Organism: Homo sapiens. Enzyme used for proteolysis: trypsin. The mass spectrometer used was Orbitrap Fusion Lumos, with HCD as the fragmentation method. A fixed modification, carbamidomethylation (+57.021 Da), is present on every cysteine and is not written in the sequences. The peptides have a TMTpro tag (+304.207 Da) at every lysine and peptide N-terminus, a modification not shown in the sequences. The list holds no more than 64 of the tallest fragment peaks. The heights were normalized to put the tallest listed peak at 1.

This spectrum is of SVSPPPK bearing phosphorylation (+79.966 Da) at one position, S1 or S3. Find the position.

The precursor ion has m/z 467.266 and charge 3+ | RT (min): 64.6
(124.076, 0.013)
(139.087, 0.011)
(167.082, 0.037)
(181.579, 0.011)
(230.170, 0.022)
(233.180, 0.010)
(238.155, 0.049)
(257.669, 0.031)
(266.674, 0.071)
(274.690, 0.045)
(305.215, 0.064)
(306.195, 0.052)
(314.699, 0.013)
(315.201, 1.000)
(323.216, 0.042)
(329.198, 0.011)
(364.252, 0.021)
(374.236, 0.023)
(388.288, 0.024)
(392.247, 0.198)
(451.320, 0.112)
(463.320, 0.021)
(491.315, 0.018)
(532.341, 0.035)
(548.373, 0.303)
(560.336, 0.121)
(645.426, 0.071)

Ion(s) b1+ at 392.247 and b2+ at 491.315: match for S3, no match for S1. SVS(+79.97)PPPK, with S3 as the site.

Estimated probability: 99%
What each peak is: 548.373 y2+, 392.247 b1+, 560.336 b3-H3PO4+, 451.320 y1+, 645.426 y3+, 305.215 cleaved tag, 274.690 y2++, 323.216 y3++, 364.252 a1+, 463.320 a2+, 491.315 b2+, 314.699 y3-NH3++